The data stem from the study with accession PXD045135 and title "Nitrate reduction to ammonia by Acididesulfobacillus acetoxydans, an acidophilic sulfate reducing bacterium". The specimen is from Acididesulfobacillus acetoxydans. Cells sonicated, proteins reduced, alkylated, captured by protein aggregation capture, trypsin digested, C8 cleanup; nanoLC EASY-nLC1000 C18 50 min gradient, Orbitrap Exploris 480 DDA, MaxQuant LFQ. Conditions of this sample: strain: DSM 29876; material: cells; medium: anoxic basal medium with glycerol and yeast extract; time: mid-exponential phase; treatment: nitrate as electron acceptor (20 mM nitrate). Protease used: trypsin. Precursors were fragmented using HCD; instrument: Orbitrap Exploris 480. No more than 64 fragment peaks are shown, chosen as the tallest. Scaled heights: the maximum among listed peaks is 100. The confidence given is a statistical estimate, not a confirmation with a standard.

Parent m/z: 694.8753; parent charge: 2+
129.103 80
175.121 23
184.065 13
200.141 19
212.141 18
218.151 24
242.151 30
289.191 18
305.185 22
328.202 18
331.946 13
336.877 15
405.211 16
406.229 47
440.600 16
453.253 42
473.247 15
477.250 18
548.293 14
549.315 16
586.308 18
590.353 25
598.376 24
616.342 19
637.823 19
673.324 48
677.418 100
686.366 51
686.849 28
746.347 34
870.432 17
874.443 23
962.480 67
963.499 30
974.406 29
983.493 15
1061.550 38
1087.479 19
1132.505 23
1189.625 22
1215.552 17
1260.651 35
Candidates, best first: {"KAQVEQDALTSAK": "99%"}
Modifications: none
Calculated monoisotopic mass: 1387.7307 Da
Error: +3.8 ppm
Explained intensity: 41%
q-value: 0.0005
Observed mass: 1387.736 Da
Order not fixed by the main ion series: E5-D7, A12-K13
Fragment assignments: y1-18 = 129.103; b2 = 200.141; y2 = 218.151; y3 = 305.185; b3 = 328.202; y4 = 406.229; b11(2+) = 586.308; y6 = 590.353; parent-17(2+) = 686.366; b8 = 870.432; y9 = 962.480; y10 = 1061.550; y11 = 1189.625; y12 = 1260.651